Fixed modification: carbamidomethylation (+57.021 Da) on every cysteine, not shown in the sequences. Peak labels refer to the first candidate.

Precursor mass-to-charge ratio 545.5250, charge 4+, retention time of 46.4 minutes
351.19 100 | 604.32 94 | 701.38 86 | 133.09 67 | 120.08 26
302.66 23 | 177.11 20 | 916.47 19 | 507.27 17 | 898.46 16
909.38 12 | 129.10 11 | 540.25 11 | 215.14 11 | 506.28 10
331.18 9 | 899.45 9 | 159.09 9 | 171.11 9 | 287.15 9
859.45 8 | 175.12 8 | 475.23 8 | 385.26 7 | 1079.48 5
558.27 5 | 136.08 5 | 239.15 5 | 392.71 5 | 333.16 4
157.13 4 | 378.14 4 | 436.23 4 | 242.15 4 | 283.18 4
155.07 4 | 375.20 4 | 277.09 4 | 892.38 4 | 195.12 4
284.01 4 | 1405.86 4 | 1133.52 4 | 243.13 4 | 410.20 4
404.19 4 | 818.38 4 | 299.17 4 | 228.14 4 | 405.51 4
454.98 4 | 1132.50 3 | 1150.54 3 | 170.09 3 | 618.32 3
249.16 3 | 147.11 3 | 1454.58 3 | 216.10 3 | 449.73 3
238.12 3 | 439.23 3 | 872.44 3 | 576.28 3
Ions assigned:
mz,ion
175.12,y_1
436.23,y_3
507.27,y_4
604.32,y_5
302.66,y_5++
701.38,y_6
351.19,y_6++
859.45,y_8
916.47,y_9
333.16,b_3
404.19,b_4
475.23,b_5
576.28,b_6
909.38,b_9
1079.48,b_11
392.71,y_7-H2O++
898.46,y_9-H2O
449.73,y_9-H2O++
506.28,y_10-H2O++
558.27,b_6-H2O
171.11,internal-GI
216.10,internal-GGT
228.14,internal-GIG
242.15,internal-IGA
277.09,internal-M[Oxidation]E
299.17,internal-GIGA
378.14,internal-TM[Oxidation]E
120.08,imm(F)
Peptide: FGQAATM[Oxidation]EGIGAIGGTPPAFNR
Chance of being right: 99%
Next best: none
Mods: oxidation on M7
Theoretical neutral mass: 2178.0528 Da
Organism: Homo sapiens
Measured neutral mass: 2178.071 Da
Residues the ladder does not order: F1-Q3, M7-G9, I10-G11, A12-I13, G15-T16, F20-N21

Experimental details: The biological material was derived from Homo sapiens. Protein cleavage by trypsin. The fragments were produced by HCD.